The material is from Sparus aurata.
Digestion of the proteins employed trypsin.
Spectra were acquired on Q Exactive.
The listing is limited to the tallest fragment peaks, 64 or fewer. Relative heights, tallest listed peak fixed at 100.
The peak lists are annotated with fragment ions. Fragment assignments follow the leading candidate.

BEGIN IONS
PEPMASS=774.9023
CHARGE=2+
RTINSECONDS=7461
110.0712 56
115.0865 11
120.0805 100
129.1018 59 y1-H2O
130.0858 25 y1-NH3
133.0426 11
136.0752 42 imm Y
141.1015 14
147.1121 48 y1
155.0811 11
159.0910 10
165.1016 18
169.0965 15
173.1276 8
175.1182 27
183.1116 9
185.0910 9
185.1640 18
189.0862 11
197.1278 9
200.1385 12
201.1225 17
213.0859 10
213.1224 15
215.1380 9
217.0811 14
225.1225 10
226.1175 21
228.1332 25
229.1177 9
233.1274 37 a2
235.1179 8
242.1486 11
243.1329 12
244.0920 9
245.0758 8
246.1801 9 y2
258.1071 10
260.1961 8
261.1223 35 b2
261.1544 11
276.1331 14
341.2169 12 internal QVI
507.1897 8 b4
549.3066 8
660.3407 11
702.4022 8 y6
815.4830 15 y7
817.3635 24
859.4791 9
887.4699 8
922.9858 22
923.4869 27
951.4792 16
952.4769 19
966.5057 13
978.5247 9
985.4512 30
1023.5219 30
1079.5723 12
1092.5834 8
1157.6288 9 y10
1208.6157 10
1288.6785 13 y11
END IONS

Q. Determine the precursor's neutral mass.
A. 1547.790 Da, which is the difference m/z − 1.00728 multiplied by 2.

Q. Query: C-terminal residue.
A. K, that is, lysine.

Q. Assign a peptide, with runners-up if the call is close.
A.
#1 PYMDQVIVEEVVK (prob. 0.99)